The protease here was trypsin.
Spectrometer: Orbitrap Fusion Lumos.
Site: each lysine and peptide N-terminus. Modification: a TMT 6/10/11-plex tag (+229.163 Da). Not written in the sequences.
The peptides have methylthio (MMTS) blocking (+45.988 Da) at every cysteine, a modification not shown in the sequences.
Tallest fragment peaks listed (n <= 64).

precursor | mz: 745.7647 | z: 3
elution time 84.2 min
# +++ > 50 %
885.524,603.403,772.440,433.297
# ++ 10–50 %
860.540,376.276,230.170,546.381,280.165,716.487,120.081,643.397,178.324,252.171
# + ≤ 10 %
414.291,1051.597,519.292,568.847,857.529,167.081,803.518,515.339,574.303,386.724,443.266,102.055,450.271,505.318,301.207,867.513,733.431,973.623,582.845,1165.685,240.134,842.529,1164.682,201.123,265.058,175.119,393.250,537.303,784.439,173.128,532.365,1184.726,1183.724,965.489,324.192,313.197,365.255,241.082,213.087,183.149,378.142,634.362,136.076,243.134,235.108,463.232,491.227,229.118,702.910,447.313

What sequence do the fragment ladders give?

Taking the precursor at m/z 745.7647 with its charge of 3+, we get a neutral mass of 2234.272 Da.

y ladder, starting at 19.018 for water plus a proton, read from the C-terminus:
y1 376.276: +357.258 = K(+229.16)
y2 433.297: +57.021 = G
y3 546.381: +113.084 = L/I
y4 603.403: +57.022 = G
y5 716.487: +113.084 = L/I
y6 803.518: +87.031 = S
y7 860.540: +57.022 = G
y8 973.623: +113.083 = L/I
Delta mass, final y ion to intact peptide (MH+): 1261.66 = a gap (residues unknown)

For the b series, read from the N-terminus and start from a proton (1.007):
b1 301.207: +300.200 = A with the terminal +229.16
b2 414.291: +113.084 = L/I
b3 515.339: +101.048 = T
b4 643.397: +128.058 = Q
b5 772.440: +129.043 = E
b6 885.524: +113.084 = L/I

Given the precursor mass, the b ion at 885.524 and the y ion at 973.623 break bonds that are 377.14 apart: a gap (residues unknown)

These singly charged ions give only part of the sequence: ALTQEL[gap 377.14]LGSLGLGK. Leu and Ile weigh the same, so both are written L.

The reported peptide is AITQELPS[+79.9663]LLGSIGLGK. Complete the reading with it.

Gap 377.14 -> PS[+79.9663]L (377.135)
Calculated mass 2234.269 Da; observed 2234.272 Da.

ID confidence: 0.99
Fragment matches: {"Imm-E": 102.055, "int(SI-CO)": 173.128, "int(SI)": 201.123, "intact tag": 230.170, "int(EL)": 243.134, "int(PS[+79.9663])": 265.058, "b1": 301.207, "y1": 376.276, "int(LPS[+79.9663])": 378.142, "b2": 414.291, "y2": 433.297, "int(LPS[+79.9663]L)": 491.227, "b3": 515.339, "y3": 546.381, "y4": 603.403, "b4": 643.397, "y5": 716.487, "b5": 772.440, "y6": 803.518, "y7-H2O": 842.529, "a6": 857.529, "y7": 860.540, "b6-H2O": 867.513, "b6": 885.524, "y8": 973.623, "b8-H3PO4": 1051.597, "b9-H3PO4": 1164.682, "b9-H3PO4 isotope": 1165.685}